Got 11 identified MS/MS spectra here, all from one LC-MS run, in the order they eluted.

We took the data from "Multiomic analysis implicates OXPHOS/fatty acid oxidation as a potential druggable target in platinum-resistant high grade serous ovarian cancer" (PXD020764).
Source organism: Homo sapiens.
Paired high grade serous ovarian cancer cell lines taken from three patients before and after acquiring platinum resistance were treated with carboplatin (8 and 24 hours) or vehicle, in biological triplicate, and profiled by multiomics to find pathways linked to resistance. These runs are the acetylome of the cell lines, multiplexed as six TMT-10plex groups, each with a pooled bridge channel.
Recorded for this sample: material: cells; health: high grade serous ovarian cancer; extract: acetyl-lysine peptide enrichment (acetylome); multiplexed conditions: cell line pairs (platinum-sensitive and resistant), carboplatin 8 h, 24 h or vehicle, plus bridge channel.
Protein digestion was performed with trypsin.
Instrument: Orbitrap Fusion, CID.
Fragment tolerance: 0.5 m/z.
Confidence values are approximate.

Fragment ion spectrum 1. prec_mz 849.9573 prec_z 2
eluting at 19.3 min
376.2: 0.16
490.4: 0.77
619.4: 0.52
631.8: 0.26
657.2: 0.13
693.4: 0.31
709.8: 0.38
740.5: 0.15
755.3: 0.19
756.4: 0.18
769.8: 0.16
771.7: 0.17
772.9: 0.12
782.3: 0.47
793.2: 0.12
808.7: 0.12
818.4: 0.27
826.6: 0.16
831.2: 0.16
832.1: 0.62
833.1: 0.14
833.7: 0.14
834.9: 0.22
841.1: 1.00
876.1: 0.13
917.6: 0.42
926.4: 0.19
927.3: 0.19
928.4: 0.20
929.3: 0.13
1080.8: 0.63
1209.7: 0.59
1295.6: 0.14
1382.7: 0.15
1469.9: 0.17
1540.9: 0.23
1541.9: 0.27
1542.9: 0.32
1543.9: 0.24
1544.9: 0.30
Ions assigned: 490.4 = y2 | 782.3 = y4 | 1080.8 = y7 | 1382.7 = y10 | 917.6 = b7 | 1209.7 = b9 | 376.2 = a2 or y1 | 619.4 = y3 or b4 | 1295.6 = y9 or a10 | 841.1 = precursor-H2O++
What it could be: {"[+229.1629]-SSSQGK[+42.0106]AYENK[+229.1629]": "very high"}
Modified residues: a TMT 6/10/11-plex tag on the N-terminus, acetylation on K6 and a TMT 6/10/11-plex tag on K11
Organism: Homo sapiens
Order taken from the database: S2-Q4, G5-A7, Y8-E9, N10-K11

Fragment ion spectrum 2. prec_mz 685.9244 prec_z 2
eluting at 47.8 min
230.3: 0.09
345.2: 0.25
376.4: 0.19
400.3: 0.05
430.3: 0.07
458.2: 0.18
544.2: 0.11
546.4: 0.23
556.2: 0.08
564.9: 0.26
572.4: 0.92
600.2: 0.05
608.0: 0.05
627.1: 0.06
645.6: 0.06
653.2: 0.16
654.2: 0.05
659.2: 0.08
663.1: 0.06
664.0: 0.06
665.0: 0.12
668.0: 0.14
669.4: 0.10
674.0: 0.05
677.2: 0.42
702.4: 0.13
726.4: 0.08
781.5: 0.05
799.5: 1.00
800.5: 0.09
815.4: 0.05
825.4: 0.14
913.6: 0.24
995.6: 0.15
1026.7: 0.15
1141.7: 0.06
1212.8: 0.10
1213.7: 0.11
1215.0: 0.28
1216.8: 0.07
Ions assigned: 376.4 = y1 | 546.4 = y2 | 645.6 = y3 | 702.4 = y4 | 799.5 = y5 | 400.3 = y5++ | 913.6 = y6 | 1026.7 = y7 | 345.2 = b1 | 458.2 = b2 | 572.4 = b3 | 669.4 = b4 | 726.4 = b5 | 825.4 = b6 | 995.6 = b7 | 781.5 = y5-H2O | 430.3 = a2 | 544.2 = a3 | 677.2 = precursor-H2O++ | 800.5 = y5 isotope
What it could be: {"[+229.1629]-DLNPGVK[+42.0106]K[+229.1629]": "very high"}
Modified residues: a TMT 6/10/11-plex tag on the N-terminus, acetylation on K7 and a TMT 6/10/11-plex tag on K8
Organism: Homo sapiens
Order taken from the database: none

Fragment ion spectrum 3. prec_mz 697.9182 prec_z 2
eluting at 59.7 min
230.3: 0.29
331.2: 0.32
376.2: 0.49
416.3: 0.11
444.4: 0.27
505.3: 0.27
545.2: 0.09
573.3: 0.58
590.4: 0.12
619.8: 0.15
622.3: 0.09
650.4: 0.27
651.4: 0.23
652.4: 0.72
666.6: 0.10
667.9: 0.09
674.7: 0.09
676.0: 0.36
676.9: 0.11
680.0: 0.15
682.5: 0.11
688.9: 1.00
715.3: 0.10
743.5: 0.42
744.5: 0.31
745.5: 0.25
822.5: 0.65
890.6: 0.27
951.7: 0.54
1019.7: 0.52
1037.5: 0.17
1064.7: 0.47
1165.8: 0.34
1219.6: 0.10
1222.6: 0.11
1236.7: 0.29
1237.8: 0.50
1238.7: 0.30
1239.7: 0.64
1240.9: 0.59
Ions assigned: 376.2 = y1 | 505.3 = y2 | 652.4 = y3 | 822.5 = y4 | 951.7 = y5 | 1064.7 = y6 | 331.2 = b1 | 444.4 = b2 | 573.3 = b3 | 743.5 = b4 | 890.6 = b5 | 1019.7 = b6 | 416.3 = a2 | 688.9 = precursor-H2O++
What it could be: {"[+229.1629]-TIEK[+42.0106]FEK[+229.1629]": "very high"}
Modified residues: a TMT 6/10/11-plex tag on the N-terminus, acetylation on K4 and a TMT 6/10/11-plex tag on K7
Order taken from the database: none

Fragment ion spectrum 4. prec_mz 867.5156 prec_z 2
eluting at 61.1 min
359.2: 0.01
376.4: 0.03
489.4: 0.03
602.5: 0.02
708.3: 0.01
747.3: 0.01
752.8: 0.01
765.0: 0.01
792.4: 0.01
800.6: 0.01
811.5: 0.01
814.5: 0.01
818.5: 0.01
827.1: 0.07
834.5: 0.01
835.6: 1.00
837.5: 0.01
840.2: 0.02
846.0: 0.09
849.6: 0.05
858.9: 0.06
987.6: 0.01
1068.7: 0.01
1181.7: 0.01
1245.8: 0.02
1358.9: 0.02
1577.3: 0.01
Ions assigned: 376.4 = y1 | 489.4 = y2 | 602.5 = y3
What it could be: {"[+229.1629]-EM[+15.9949]LQQSK[+42.0106]ILK[+229.1629]": "high"}
Modified residues: a TMT 6/10/11-plex tag on the N-terminus, oxidation on M2, acetylation on K7 and a TMT 6/10/11-plex tag on K10
Order taken from the database: E1-K7

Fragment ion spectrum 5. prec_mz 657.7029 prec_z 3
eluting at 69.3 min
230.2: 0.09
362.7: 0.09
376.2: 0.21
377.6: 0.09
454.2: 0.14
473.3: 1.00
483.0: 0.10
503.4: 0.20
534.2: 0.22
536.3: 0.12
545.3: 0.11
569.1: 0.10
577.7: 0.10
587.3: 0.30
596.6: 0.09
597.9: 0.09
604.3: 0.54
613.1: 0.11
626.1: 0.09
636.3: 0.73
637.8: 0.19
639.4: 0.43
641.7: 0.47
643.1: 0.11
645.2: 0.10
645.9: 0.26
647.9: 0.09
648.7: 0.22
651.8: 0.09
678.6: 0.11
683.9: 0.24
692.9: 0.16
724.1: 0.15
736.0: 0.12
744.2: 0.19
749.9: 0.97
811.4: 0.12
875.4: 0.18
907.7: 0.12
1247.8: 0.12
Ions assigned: 376.2 = y1 | 473.3 = y2 | 587.3 = y3 | 724.1 = y4 | 362.7 = y4++ | 811.4 = y5 | 744.2 = b5 | 875.4 = b6 | 545.3 = b8++ | 692.9 = b11++ | 749.9 = b12++ | 536.3 = b8-H2O++ | 683.9 = b11-H2O++ | 651.8 = precursor-H2O+++
What it could be: {"[+229.1629]-LC[+57.0215]AGIMITASHNPK[+229.1629]": "very high"}
Modified residues: a TMT 6/10/11-plex tag on the N-terminus, carbamidomethylation on C2 and a TMT 6/10/11-plex tag on K14
Organism: Homo sapiens
Order taken from the database: L1-I5, I7-T8

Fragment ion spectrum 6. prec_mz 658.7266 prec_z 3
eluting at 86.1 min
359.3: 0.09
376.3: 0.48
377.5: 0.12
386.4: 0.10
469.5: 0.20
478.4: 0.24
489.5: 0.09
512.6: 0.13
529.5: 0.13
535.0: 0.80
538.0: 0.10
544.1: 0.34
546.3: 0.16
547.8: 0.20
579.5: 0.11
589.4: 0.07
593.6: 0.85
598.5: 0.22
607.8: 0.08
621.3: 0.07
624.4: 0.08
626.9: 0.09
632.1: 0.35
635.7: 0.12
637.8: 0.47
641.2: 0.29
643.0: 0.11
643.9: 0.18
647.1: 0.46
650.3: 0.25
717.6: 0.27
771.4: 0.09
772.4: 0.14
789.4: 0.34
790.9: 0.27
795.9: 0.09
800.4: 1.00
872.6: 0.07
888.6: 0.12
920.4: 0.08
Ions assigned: 376.3 = y1 | 546.3 = y2 | 789.4 = y4 | 888.6 = y5 | 771.4 = b6 | 872.6 = b7 | 544.1 = b9++ | 593.6 = b10++ | 800.4 = b13++ | 359.3 = y1-NH3 | 772.4 = y4-NH3 | 478.4 = b8-H2O++ | 535.0 = b9-H2O++ | 790.9 = b13-H2O++ | 377.5 = y1 isotope
What it could be: {"[+229.1629]-AGVNTVTTLVENK[+42.0106]K[+229.1629]": "high"}
Modified residues: a TMT 6/10/11-plex tag on the N-terminus, acetylation on K13 and a TMT 6/10/11-plex tag on K14
Organism: Homo sapiens
Order taken from the database: A1-V6, T8-L9, E11-N12

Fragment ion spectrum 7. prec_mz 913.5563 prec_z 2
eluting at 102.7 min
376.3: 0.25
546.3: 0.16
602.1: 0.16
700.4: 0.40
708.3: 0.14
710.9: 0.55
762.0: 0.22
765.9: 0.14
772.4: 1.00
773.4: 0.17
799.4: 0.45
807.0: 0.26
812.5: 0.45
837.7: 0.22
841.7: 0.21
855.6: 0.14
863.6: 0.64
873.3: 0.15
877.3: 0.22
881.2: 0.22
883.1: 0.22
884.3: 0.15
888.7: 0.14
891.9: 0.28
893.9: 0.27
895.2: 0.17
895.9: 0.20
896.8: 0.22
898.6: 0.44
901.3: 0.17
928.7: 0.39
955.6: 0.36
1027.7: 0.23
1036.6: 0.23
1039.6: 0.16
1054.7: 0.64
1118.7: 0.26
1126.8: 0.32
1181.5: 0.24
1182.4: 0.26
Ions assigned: 376.3 = y1 | 546.3 = y2 | 772.4 = y4 | 928.7 = y6 | 1027.7 = y7 | 1126.8 = y8 | 700.4 = b4 | 799.4 = b5 | 898.6 = b6 | 955.6 = b7 | 1054.7 = b8 | 1036.6 = b8-H2O | 773.4 = y4 isotope
What it could be: {"[+229.1629]-ILEDVVGVPEK[+42.0106]K[+229.1629]": "very high"}
Modified residues: a TMT 6/10/11-plex tag on the N-terminus, acetylation on K11 and a TMT 6/10/11-plex tag on K12
Organism: Homo sapiens
Order taken from the database: I1-D4, P9-E10

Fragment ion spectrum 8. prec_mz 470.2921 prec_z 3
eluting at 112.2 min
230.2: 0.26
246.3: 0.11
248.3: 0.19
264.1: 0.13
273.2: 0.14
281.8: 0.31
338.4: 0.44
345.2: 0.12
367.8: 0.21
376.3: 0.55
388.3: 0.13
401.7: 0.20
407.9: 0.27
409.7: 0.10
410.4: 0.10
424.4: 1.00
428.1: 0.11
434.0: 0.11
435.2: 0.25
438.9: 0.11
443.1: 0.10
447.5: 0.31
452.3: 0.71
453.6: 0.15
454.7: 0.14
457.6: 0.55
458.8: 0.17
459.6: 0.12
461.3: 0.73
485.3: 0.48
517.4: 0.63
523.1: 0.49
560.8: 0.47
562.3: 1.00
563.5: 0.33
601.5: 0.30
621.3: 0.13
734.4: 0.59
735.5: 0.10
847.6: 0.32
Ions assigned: 376.3 = y1 | 562.3 = y2 | 281.8 = y2++ | 338.4 = y3++ | 345.2 = b1 | 621.3 = b3 | 734.4 = b4 | 367.8 = b4++ | 847.6 = b5 | 424.4 = b5++ | 517.4 = b6++ | 735.5 = b4 isotope
What it could be: {"[+229.1629]-DLYILWK[+229.1629]": "very high"}
Modified residues: a TMT 6/10/11-plex tag on the N-terminus and a TMT 6/10/11-plex tag on K7
Organism: Homo sapiens
Order taken from the database: L2-Y3

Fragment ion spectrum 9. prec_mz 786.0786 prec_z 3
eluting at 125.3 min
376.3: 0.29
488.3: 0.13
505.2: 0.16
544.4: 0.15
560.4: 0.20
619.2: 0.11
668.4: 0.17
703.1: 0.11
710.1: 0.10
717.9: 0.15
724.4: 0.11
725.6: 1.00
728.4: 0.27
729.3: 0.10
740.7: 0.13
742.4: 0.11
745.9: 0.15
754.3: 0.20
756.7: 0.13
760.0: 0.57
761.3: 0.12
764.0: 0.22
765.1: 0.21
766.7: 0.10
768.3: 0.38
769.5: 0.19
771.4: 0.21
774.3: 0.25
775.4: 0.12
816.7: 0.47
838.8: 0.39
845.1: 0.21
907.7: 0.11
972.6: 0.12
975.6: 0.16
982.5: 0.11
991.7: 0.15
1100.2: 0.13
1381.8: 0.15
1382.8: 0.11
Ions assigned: 376.3 = y1 | 505.2 = y2 | 668.4 = y3 | 725.6 = y4 | 838.8 = y5 | 975.6 = y6 | 619.2 = y8++ | 766.7 = y10++ | 544.4 = b3 | 728.4 = b5 | 972.6 = b7 | 560.4 = b8++ | 1381.8 = b10 | 760.0 = b11++ | 816.7 = b12++ | 845.1 = b13++ | 488.3 = y2-NH3 or y6++ | 729.3 = b5 isotope | 1382.8 = b10 isotope
What it could be: {"[+229.1629]-AQDALPFFMMHLGYEK[+229.1629]": "very high"}
Modified residues: a TMT 6/10/11-plex tag on the N-terminus and a TMT 6/10/11-plex tag on K16
Organism: Homo sapiens
Order taken from the database: A1-D3, A4-L5

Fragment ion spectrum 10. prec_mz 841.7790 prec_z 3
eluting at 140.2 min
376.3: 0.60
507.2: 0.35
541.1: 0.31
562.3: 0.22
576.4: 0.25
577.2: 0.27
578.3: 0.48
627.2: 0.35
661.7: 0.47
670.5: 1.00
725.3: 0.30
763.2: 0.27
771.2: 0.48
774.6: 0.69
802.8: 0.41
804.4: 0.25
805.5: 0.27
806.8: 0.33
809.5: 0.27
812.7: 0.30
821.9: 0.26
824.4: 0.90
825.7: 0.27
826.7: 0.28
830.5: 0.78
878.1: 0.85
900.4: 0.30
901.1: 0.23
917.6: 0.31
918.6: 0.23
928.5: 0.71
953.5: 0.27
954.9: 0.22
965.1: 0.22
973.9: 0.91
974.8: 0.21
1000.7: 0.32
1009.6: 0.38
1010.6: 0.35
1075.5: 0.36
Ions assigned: 376.3 = y1 | 507.2 = y2 | 578.3 = y3 | 725.3 = y4 | 953.5 = y6 | 804.4 = b6 | 917.6 = b7 | 576.4 = b9++ | 627.2 = b10++ | 670.5 = b11++ | 973.9 = b16++ | 901.1 = y14-H2O++ | 918.6 = b7 isotope
What it could be: {"[+229.1629]-AASVFVLYATSC[+57.0215]ANNFAMK[+229.1629]": "high"}
Modified residues: a TMT 6/10/11-plex tag on the N-terminus, carbamidomethylation on C12 and a TMT 6/10/11-plex tag on K19
Organism: Homo sapiens
Order taken from the database: A1-V6, Y8-A9, C12-A13

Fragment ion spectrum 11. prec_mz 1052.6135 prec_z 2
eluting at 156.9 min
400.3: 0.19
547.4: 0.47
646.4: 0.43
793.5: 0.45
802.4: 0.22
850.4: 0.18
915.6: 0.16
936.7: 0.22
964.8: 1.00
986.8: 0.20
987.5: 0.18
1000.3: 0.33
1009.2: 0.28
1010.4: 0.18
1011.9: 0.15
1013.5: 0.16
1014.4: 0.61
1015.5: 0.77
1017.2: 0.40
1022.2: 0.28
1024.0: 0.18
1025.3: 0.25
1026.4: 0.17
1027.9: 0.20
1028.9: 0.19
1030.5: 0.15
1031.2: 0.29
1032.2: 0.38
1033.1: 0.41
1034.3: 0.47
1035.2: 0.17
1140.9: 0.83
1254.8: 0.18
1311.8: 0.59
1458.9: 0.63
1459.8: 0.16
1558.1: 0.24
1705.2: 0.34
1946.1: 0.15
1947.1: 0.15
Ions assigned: 802.4 = y8 | 915.6 = y9 | 1140.9 = y11 | 1254.8 = y12 | 1311.8 = y13 | 1458.9 = y14 | 1558.1 = y15 | 1705.2 = y16 | 400.3 = b2 | 547.4 = b3 | 646.4 = b4 | 793.5 = b5 | 850.4 = b6 | 964.8 = b7 | 936.7 = a7 | 1459.8 = y14 isotope
What it could be: {"[+229.1629]-GIFVFGNPQLSVIALGSR": "high"}
Modified residues: a TMT 6/10/11-plex tag on the N-terminus
Organism: Homo sapiens
Order taken from the database: G1-I2, P8-Q9, S11-R18